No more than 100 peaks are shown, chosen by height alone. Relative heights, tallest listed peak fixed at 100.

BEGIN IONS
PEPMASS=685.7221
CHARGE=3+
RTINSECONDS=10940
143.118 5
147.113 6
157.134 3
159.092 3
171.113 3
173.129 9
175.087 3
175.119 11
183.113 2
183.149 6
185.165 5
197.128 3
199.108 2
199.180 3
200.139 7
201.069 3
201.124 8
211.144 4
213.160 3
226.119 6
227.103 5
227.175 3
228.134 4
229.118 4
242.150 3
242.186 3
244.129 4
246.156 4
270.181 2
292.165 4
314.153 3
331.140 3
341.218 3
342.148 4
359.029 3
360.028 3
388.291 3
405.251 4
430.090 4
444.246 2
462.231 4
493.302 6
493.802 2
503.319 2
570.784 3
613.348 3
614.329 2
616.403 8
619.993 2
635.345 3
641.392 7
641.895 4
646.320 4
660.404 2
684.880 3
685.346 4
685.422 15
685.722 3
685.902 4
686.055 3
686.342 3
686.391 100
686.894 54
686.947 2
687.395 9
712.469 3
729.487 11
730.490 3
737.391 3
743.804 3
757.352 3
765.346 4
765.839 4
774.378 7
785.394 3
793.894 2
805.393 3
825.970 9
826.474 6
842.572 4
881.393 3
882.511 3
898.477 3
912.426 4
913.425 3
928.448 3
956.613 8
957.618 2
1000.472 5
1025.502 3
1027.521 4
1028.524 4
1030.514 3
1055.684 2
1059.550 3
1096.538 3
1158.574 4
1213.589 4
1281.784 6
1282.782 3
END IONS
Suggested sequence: DKTVW[Oxidation]QPEVNILLDLKK
Chance of being right: 90%
Other contenders: -
PTMs: oxidation on W5; Elemental formula: C94H155N23O28; Calculated mass: 2054.1412 Da; Error: +1.6 ppm; Matched intensity: 22%; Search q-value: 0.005; Measured neutral mass: 2054.144 Da
Fragment ions: y1 (147.113), y3 (388.291), y4 (503.319), y5 (616.403), y6 (729.487), y7 (842.572), y8 (956.613), y9 (1055.684), y11 (1281.784), y11(2+) (641.392), b2 (244.129), b4 (444.246), b5 (646.320), b6 (774.378), b8 (1000.472), b10 (1213.589), b2-18 (226.119), b2-17 (227.103), b6-17 (757.352), prec(3+) (685.722), internal NIL (341.218), imm(W) (159.092), y11(2+) iso1 (641.895), prec(3+) iso1 (686.055), y6 iso1 (730.490), y8 iso1 (957.618), y11 iso1 (1282.782)

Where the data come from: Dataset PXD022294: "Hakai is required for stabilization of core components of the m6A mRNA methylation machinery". Sample species: Drosophila melanogaster. Experimental condition: strain: S2R+; material: cells; genotype: control knockdown (lacZ dsRNA). Proteins were cut into peptides with trypsin. Spectra were recorded on Q Exactive Plus using HCD fragmentation.